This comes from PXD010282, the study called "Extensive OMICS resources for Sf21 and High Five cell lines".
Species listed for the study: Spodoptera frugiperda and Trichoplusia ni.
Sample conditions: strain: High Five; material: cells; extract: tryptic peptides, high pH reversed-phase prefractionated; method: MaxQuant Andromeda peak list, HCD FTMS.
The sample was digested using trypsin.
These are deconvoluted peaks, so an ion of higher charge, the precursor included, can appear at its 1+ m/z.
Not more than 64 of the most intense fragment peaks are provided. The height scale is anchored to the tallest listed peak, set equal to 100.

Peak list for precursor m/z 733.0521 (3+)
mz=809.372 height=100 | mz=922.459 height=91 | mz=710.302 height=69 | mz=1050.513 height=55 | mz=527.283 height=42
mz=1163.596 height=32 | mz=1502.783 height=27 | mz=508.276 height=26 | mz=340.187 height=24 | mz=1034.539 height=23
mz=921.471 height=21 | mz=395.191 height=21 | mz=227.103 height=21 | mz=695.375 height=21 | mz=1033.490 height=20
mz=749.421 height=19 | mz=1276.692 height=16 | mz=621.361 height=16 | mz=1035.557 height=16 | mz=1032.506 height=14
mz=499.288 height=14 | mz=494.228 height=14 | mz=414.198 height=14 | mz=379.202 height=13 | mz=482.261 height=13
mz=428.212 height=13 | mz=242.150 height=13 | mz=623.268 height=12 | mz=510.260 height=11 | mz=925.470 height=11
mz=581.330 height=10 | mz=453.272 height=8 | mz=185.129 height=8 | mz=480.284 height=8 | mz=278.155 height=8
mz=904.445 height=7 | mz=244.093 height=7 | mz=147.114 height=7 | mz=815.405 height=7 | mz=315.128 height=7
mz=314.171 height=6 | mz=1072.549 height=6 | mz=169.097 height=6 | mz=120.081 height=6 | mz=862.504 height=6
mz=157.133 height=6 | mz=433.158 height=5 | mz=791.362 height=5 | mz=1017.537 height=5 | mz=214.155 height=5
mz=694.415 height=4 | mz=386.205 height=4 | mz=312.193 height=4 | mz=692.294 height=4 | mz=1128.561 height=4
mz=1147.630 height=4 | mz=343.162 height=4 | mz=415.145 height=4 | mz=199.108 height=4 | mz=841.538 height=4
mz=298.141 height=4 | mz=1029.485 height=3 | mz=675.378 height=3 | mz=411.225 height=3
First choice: LAENVPAPEIIQIVSEDTMK (99%)
Calculated mass: 2196.1348 Da
Mass error: -0.1 ppm
Explained intensity: 88%
Cleavages seen: 16 of 19
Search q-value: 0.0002
Taxon: Trichoplusia ni
Ions assigned: 147.114 y1, 157.133 a2, 169.097 PA internal, 185.129 b2, 199.108 PE-CO internal, 214.155 IQ-CO internal, 227.103 PE internal, 242.150 IQ internal, 244.093 EN internal, 278.155 y2, 298.141 APE internal, 314.171 b3, 315.128 AEN internal, 340.187 PEI internal, 343.162 ENV internal, 379.202 y3, 395.191 PAPE internal, 411.225 APEI internal, 414.198 AENV internal, 428.212 b4, 433.158 SEDT internal, 453.272 PEII internal, 494.228 y4, 499.288 a5, 508.276 PAPEI internal, 510.260 b5-NH3, 527.283 b5, 581.330 PEIIQ internal, 621.361 PAPEII internal, 623.268 y5, 692.294 y6-H2O, 694.415 PEIIQI internal, 695.375 b7, 710.302 y6, 791.362 y7-H2O, 809.372 y7, 904.445 b9-NH3, 921.471 b9, 922.459 y8, 1017.537 b10-NH3, 1032.506 y9-H2O, 1033.490 y9-NH3, 1034.539 b10, 1050.513 y9, 1147.630 b11, 1163.596 y10, 1276.692 y11, 1502.783 y13